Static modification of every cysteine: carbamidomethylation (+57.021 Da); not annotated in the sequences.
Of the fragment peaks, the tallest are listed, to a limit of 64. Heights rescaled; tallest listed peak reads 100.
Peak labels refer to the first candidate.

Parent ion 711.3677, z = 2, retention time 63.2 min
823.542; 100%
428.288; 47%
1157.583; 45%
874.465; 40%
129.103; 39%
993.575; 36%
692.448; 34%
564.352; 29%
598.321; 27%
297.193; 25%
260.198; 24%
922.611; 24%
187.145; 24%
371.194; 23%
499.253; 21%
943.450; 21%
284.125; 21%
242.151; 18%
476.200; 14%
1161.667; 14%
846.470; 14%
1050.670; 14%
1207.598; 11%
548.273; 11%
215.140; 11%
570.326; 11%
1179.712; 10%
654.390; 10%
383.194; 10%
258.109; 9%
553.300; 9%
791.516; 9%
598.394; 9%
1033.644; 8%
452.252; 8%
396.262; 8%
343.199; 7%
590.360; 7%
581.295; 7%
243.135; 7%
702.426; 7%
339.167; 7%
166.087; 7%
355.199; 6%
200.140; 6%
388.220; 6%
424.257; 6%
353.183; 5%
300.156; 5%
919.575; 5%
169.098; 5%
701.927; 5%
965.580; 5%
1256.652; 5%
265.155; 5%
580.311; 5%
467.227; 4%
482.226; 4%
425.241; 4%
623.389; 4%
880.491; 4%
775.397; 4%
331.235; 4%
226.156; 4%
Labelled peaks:
166.087  y1
187.145  a2
215.140  b2
265.155  y2
548.273  y5
775.397  b7
846.470  a8
874.465  b8
1157.583  b11
1207.598  y11
1256.652  b12
Proposed peptide: TITSERSVPADVF, probable, 85% / none of these, unlikely, 15%
Calculated monoisotopic mass: 1420.7198 Da; Mass error: +0.7 ppm; Share of listed intensity explained: 19%; Backbone bonds with an ion: 5 of 12; Protein match: EGF-containing fibulin-like extracellular matrix protein 2 (EFEMP2, O95967); Species: Homo sapiens; Peptide ends: one end was not made by the enzyme; Residues the ladder does not order: T1-I2, T3-S7, P9-D11

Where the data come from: Sample source (organism): Homo sapiens. Sample details: method: Orbitrap Fusion Lumos, chymotrypsin digest, EThcD. Cleavage enzyme: chymotrypsin. The method of fragmentation was HCD.